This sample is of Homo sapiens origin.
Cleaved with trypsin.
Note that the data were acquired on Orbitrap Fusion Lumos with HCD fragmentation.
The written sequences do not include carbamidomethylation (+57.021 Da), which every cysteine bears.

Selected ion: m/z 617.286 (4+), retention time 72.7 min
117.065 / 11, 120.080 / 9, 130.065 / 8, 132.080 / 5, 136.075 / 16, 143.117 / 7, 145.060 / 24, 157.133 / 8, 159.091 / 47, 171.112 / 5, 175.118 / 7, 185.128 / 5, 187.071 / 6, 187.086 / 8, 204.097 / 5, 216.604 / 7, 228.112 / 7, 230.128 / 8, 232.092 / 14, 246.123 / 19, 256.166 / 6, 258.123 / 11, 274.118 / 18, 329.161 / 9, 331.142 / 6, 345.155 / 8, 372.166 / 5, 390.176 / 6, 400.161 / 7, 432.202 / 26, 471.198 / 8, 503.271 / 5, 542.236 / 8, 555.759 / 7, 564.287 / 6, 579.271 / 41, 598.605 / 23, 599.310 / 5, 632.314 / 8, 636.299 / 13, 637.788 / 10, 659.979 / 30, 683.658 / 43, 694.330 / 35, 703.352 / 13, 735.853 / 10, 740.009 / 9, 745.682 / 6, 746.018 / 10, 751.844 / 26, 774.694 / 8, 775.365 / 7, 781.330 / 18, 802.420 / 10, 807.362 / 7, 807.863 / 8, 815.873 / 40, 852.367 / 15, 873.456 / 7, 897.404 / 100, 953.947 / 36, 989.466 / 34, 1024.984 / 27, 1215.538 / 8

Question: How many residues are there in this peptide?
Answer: The peptide has 21 residues.

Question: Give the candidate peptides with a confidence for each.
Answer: {"SGSWAAIYQDIRHEASDFPCR": "secure, 99%"}

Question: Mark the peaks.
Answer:
175.118	y1 +R
432.202	y3 +PC
216.604	y3²⁺
579.271	y4 +F
781.330	y6 +SD
852.367	y7 +A
637.788	y10²⁺ +RHE
694.330	y11²⁺ +I
751.844	y12²⁺ +D
815.873	y13²⁺ +Q
897.404	y14²⁺ +Y
598.605	y14³⁺
953.947	y15²⁺ +I
636.299	y15³⁺
989.466	y16²⁺ +A
659.979	y16³⁺
1024.984	y17²⁺ +A
683.658	y17³⁺
745.682	y18³⁺ +W
774.694	y19³⁺ +S
145.060	b2 +SG
232.092	b3 +S
807.362	y13-NH3²⁺
400.161	b4-H2O
471.198	b5-H2O
542.236	b6-H2O
117.065	a2
204.097	a3
157.133	AI-CO internal
185.128	AI internal
230.128	WA-CO internal
246.123	SW-CO internal
256.166	AAI internal
258.123	WA internal
274.118	SW internal
329.161	WAA internal
331.142	GSW internal
345.155	SWA internal
120.080	Imm-F
136.075	Imm-Y
159.091	Imm-W
746.018	y18³⁺ 13C
807.863	y13-NH3²⁺ 13C